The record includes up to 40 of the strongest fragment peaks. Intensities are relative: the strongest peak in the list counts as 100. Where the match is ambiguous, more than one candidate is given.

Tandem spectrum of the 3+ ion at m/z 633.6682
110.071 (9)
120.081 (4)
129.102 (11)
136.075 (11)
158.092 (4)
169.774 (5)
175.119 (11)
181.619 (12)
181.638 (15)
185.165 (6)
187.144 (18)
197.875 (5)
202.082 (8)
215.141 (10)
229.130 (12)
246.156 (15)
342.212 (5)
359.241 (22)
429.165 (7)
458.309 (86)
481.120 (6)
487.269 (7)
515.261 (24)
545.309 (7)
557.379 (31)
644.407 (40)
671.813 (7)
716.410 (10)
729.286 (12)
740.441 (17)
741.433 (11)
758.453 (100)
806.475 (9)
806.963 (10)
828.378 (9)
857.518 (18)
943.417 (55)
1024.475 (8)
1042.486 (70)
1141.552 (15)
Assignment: TIYHPTDDVVNSVVIAR
Confidence in the match: 99%
Theoretical neutral mass: 1897.9898 Da; Protein: Nicotianamine synthase 1 (NAS1, Q9FF79); Species: Arabidopsis thaliana; Measured neutral mass: 1897.983 Da; Order taken from the database: T1-I2, Y3-H4, P5-D8
Peak identities:
110.071	imm H
136.075	imm Y
158.092	y1-NH3
175.119	y1
187.144	a2
202.082	NS internal
215.141	b2
229.130	y2-NH3
246.156	y2
342.212	y3-NH3
359.241	y3
429.165	PTDD internal
458.309	y4
487.269	a4
515.261	b4
557.379	y5
644.407	y6
671.813	b12^2+
740.441	y7-H2O
741.433	y7-NH3
758.453	y7
857.518	y8
943.417	b8
1024.475	b9-H2O
1042.486	b9
1141.552	b10

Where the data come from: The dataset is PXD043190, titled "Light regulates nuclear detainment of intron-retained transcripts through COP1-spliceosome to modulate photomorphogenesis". Taxonomy: Arabidopsis thaliana. Recorded for this sample: genotype: DCS2 overexpression (YFP tag); treatment: immunoprecipitation bait DCS2 (YFP tag). The digest was prepared with trypsin. The peptide ions were fragmented by HCD; the mass spectrometer was Orbitrap Fusion.